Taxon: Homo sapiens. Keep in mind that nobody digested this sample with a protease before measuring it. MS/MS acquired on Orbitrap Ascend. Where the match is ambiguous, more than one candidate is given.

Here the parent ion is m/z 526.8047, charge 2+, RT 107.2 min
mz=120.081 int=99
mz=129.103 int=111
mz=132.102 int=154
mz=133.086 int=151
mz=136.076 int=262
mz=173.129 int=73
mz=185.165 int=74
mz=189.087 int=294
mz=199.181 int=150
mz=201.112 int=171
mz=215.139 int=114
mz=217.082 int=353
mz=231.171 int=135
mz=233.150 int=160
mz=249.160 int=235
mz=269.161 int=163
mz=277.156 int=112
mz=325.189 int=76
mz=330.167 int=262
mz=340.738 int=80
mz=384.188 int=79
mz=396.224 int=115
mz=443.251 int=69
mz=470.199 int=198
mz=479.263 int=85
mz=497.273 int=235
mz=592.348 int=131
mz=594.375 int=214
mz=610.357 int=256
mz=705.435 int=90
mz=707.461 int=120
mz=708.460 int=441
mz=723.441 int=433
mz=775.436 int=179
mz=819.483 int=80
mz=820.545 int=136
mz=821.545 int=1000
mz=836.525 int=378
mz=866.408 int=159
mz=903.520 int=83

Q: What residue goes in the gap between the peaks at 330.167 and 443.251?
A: The residue matching the gap of 113.084 is leucine or isoleucine (L/I), residue mass 113.084.

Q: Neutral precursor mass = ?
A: A neutral mass of 1051.595 Da follows from (m/z − 1.00728) × 2.

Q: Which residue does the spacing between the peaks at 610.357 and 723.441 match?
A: The residue matching the gap of 113.084 is leucine or isoleucine (L/I), residue mass 113.084.

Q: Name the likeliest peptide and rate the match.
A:
1. SELLILDHI (confidence 99%)

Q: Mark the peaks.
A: 723.441: y6; 836.525: y7; 217.082: b2; 189.087: a2; 330.167: b3; 610.357: y5; 497.273: y4; 269.161: y2; 132.102: y1; 592.348: y5-H2O; 705.435: y6-H2O; 479.263: y4-H2O; 384.188: y3; 443.251: b4

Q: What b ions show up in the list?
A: b2, b3 and b4.

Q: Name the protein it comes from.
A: Nuclear receptor subfamily 5 group A member 2 (NR5A2, O00482), residues 383 to 391.